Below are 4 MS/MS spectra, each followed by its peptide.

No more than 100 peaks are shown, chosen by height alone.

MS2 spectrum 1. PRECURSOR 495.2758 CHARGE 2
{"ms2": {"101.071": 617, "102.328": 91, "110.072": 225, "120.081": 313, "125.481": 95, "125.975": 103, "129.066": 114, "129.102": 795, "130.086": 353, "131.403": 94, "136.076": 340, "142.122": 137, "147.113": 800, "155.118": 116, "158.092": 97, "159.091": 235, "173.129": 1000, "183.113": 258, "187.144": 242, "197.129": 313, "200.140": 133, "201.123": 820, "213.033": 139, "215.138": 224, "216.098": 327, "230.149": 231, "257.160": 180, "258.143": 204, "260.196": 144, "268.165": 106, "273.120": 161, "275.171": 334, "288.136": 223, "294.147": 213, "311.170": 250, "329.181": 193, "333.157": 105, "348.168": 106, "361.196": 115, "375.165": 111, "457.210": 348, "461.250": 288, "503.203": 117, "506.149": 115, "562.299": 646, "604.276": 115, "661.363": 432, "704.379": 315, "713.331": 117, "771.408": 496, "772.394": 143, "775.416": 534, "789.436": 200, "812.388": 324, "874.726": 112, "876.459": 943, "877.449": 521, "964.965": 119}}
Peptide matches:
- ISQVTWQK	almost certain
Formula: C45H72N12O13
Fragment assignments:
- 101.071: imm(Q)
- 129.102: y1-H2O
- 130.086: y1-NH3
- 147.113: y1
- 159.091: imm(W)
- 173.129: a2
- 183.113: b2-H2O
- 201.123: b2
- 216.098: SQ internal
- 257.160: y2-H2O
- 258.143: y2-NH3
- 275.171: y2
- 288.136: TW internal
- 311.170: b3-H2O
- 329.181: b3
- 461.250: y3
- 562.299: y4
- 661.363: y5
- 771.408: y6-H2O
- 772.394: y6-NH3
- 876.459: y7

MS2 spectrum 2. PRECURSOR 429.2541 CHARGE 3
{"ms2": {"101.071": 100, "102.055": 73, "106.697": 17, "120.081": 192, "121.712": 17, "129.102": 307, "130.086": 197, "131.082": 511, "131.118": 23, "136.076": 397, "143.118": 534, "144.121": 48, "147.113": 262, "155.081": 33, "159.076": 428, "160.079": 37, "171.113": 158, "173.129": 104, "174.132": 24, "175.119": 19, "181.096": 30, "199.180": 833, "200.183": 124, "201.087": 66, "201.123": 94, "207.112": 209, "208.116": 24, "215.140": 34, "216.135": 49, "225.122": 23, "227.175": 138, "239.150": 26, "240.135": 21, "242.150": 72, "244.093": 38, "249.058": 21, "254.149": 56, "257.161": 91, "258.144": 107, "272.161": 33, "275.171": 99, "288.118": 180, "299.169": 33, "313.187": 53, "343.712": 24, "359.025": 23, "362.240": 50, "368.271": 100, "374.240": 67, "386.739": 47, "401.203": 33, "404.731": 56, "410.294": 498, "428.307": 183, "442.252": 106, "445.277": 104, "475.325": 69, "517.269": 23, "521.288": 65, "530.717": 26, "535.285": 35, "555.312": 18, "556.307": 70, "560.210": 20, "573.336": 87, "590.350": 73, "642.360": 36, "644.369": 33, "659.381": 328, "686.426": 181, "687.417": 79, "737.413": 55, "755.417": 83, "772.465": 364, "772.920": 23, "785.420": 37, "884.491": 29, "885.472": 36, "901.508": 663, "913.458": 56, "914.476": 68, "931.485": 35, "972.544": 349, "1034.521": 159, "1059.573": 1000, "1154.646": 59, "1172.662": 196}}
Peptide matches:
- LLSAEIERVQK	almost certain
Formula: C56H100N16O18; Species: Danio rerio
Fragment assignments:
- 101.071: imm(Q)
- 102.055: imm(E)
- 129.102: y1-H2O
- 130.086: y1-NH3
- 131.082: SA-CO internal
- 147.113: y1
- 159.076: SA internal
- 160.079: SA internal isotope
- 173.129: LS-CO internal
- 174.132: LS-CO internal isotope
- 199.180: a2
- 200.183: a2 isotope
- 201.087: AE internal
- 201.123: LS internal
- 227.175: b2
- 254.149: LSA-H2O internal
- 257.161: y4-NH3^2
- 258.144: y2-NH3
- 272.161: LSA internal
- 275.171: y2
- 288.118: SAE internal
- 374.240: y3
- 386.739: y6^2
- 401.203: LSAE internal
- 442.252: y7-H2O^2
- 521.288: y9-H2O^2
- 642.360: y5-NH3
- 659.381: y5
- 772.465: y6
- 901.508: y7
- 972.544: y8
- 1059.573: y9
- 1154.646: y10-H2O
- 1172.662: y10

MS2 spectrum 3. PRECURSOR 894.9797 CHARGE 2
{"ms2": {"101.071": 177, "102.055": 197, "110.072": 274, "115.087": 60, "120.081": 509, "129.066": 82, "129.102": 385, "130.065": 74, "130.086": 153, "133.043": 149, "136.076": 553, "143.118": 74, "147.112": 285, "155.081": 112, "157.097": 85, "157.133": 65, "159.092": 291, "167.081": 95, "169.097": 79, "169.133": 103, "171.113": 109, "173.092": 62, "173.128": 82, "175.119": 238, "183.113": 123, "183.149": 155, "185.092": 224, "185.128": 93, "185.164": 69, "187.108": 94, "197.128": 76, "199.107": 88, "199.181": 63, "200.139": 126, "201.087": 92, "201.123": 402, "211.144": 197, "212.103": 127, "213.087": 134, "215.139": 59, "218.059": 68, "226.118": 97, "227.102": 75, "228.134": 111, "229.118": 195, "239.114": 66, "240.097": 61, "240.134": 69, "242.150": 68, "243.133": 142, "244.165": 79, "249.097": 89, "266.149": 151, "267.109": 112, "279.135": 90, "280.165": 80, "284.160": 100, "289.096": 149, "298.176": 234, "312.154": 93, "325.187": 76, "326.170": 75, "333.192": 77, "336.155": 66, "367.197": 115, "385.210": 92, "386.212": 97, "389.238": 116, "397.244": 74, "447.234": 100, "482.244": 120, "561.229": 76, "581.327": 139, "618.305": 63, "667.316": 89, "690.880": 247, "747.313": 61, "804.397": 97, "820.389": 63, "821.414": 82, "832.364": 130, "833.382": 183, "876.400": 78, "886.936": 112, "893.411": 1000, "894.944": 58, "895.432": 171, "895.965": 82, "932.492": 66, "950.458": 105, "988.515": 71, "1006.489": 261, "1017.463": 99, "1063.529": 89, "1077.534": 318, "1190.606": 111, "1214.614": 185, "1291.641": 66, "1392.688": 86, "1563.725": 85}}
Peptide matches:
- LPSVTTIAIPEGYNWK	almost certain
Formula: C84H129N19O24; Species: Danio rerio
Fragment assignments:
- 102.055: imm(E)
- 129.102: y1-H2O
- 130.086: y1-NH3
- 136.076: imm(Y)
- 147.112: y1
- 159.092: imm(W)
- 183.149: a2
- 211.144: b2
- 266.149: PSV-H2O internal
- 280.165: b3-H2O
- 284.160: PSV internal
- 298.176: b3
- 333.192: y2
- 385.210: PSVT internal
- 397.244: b4
- 447.234: y3
- 561.229: PEGYN internal
- 581.327: b6-H2O
- 667.316: y5
- 747.313: PEGYNW internal
- 1006.489: y8
- 1077.534: y9

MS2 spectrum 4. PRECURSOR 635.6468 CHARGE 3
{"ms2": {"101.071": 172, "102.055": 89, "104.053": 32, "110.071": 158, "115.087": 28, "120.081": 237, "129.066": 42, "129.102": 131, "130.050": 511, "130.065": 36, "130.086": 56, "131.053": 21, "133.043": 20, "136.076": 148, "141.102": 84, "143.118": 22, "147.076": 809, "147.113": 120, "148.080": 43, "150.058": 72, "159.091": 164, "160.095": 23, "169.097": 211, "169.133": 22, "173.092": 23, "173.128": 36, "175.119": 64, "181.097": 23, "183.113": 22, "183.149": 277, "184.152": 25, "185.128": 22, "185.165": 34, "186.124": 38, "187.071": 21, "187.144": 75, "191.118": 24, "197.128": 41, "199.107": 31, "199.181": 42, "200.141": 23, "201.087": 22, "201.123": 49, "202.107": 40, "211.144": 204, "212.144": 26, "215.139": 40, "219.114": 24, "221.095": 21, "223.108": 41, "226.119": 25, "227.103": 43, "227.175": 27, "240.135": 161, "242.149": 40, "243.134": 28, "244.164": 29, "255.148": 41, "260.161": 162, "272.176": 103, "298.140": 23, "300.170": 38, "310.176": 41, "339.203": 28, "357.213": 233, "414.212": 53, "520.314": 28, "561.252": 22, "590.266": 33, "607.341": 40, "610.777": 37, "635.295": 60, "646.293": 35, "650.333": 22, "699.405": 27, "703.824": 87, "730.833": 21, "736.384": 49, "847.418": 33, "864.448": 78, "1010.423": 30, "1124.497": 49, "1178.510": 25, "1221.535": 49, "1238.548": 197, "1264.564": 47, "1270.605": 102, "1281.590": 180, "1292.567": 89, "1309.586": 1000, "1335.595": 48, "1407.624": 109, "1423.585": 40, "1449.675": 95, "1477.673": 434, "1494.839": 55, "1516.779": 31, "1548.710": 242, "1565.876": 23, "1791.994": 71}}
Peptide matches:
- WLNVHFHC(+57.02)SGAPAAPLQ	almost certain
Formula: C87H125N25O22S; Species: Danio rerio
Fragment assignments:
- 101.071: imm(Q)
- 110.071: imm(H)
- 120.081: imm(F)
- 129.066: y1-H2O
- 130.050: y1-NH3
- 131.053: y1-NH3 isotope
- 133.043: imm(C(cam))
- 141.102: AP-CO internal
- 147.076: y1
- 148.080: y1 isotope
- 159.091: imm(W)
- 160.095: imm(W) isotope
- 169.097: AP internal
- 183.149: PL-CO internal
- 184.152: PL-CO internal isotope
- 211.144: PL internal
- 226.119: GAP internal
- 240.135: APA internal
- 242.149: y2-H2O
- 243.134: y2-NH3
- 260.161: y2
- 272.176: a2
- 300.170: b2
- 339.203: y3-H2O
- 357.213: y3
- 414.212: b3
- 610.777: b10-H2O^2
- 646.293: b11-H2O^2
- 650.333: b5
- 703.824: b12^2
- 730.833: b13-NH3^2
- 1238.548: b10
- 1281.590: a11
- 1292.567: b11-NH3
- 1309.586: b11
- 1449.675: a13
- 1477.673: b13
- 1548.710: b14

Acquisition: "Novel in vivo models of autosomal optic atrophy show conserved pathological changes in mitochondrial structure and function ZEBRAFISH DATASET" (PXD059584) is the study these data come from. The sample was taken from Danio rerio. The peptides result from digestion with trypsin. MS instrument: Q Exactive. Fragments with a clear isotope pattern were recalculated as singly charged ions.